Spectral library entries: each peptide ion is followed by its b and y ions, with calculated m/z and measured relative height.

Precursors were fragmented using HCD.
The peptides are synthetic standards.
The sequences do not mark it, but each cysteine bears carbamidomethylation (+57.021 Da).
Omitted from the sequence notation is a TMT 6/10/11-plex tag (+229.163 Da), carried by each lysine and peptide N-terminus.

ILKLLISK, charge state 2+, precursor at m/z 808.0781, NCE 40
343.254 73 (b_1)
376.276 43 (y_1)
456.338 43 (b_2)
463.308 79 (y_2)
463.844 14 (b_4^2+)
520.386 22 (b_5^2+)
576.392 46 (y_3)
576.928 12 (b_6^2+)
580.413 14 (y_6^2+)
620.444 3 (b_7^2+)
636.955 35 (y_7^2+)
689.476 52 (y_4)
802.560 50 (y_5)
813.596 100 (b_3)
926.680 77 (b_4)
1039.764 87 (b_5)
1152.848 51 (b_6)
1159.818 27 (y_6)
1239.880 17 (b_7)
1272.902 29 (y_7)

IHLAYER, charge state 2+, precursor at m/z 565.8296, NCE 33
175.119 100 (y_1)
304.162 4 (y_2)
332.721 22 (b_4^2+)
343.254 38 (b_1)
394.706 8 (y_6^2+)
414.252 7 (b_5^2+)
467.225 6 (y_3)
478.774 12 (b_6^2+)
480.313 26 (b_2)
538.262 13 (y_4)
593.397 19 (b_3)
651.346 14 (y_5)
664.434 24 (b_4)
788.405 54 (y_6)
827.498 13 (b_5)
956.540 29 (b_6)

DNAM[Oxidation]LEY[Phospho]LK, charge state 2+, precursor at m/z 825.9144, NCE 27
345.197 97 (b_1)
376.276 100 (y_1)
459.240 36 (b_2)
489.360 17 (y_2)
530.277 38 (b_3)
677.313 44 (b_4)
732.389 46 (y_3)
790.397 35 (b_5)
861.432 25 (y_4)
919.439 27 (b_6)
974.516 29 (y_5)
1121.552 26 (y_6)
1162.469 12 (b_7)
1192.589 21 (y_7)
1275.553 28 (b_8)
1306.632 26 (y_8)

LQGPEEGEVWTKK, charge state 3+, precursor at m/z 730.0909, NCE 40
343.254 100 (b_1)
367.270 8 (y_2^2+)
376.276 97 (y_1)
417.794 19 (y_3^2+)
471.313 89 (b_2)
510.834 43 (y_4^2+)
528.334 51 (b_3)
560.368 35 (y_5^2+)
624.889 5 (y_6^2+)
625.387 5 (b_4)
653.400 27 (y_7^2+)
717.922 22 (y_8^2+)
733.534 27 (y_2)
754.430 38 (b_5)
782.443 8 (y_9^2+)
830.969 27 (y_10^2+)
834.581 41 (y_3)
859.480 54 (y_11^2+)
883.472 27 (b_6)
906.998 8 (b_12^2+)
923.509 19 (y_12^2+)
940.494 27 (b_7)
1020.661 57 (y_4)
1069.536 70 (b_8)
1119.729 16 (y_5)
1168.605 32 (b_9)
1248.772 8 (y_6)
1305.793 16 (y_7)
1354.684 8 (b_10)
1434.836 5 (y_8)
1563.878 8 (y_9)

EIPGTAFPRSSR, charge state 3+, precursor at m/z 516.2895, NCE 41
175.095 1 (y_3^2+)
175.119 27 (y_1)
262.151 4 (y_2)
301.672 12 (y_5^2+)
349.183 16 (y_3)
359.213 72 (b_1)
375.206 5 (y_6^2+)
410.725 5 (y_7^2+)
461.249 3 (y_8^2+)
472.297 100 (b_2)
489.759 5 (y_9^2+)
538.286 88 (y_10^2+)
594.828 24 (y_11^2+)
599.843 3 (b_9^2+)
602.337 10 (y_5)
626.371 39 (b_4)
643.359 1 (b_10^2+)
686.875 5 (b_11^2+)
727.419 38 (b_5)
749.405 3 (y_6)
798.456 25 (b_6)
820.442 3 (y_7)
921.490 3 (y_8)
945.524 4 (b_7)
978.512 4 (y_9)
1075.564 19 (y_10)
1188.648 2 (y_11)

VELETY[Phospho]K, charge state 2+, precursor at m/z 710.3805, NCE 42
329.239 77 (b_1)
376.276 44 (y_1)
458.281 100 (b_2)
571.365 27 (b_3)
619.305 12 (y_2)
700.408 31 (b_4)
720.353 18 (y_3)
801.456 10 (b_5)
849.396 2 (y_4)
962.480 7 (y_5)
1044.485 1 (b_6)
1091.522 2 (y_6)

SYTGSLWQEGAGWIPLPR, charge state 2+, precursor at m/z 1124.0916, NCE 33
272.172 25 (y_2)
317.202 50 (b_1)
480.266 38 (b_2)
482.309 100 (y_4)
581.313 25 (b_3)
595.393 25 (y_5)
638.335 12 (b_4)
725.367 38 (b_5)
838.451 50 (b_6)
966.552 38 (y_9)
1024.530 25 (b_7)
1095.595 25 (y_10)
1152.589 12 (b_8)
1223.653 25 (y_11)
1281.631 12 (b_9)
1409.732 25 (y_12)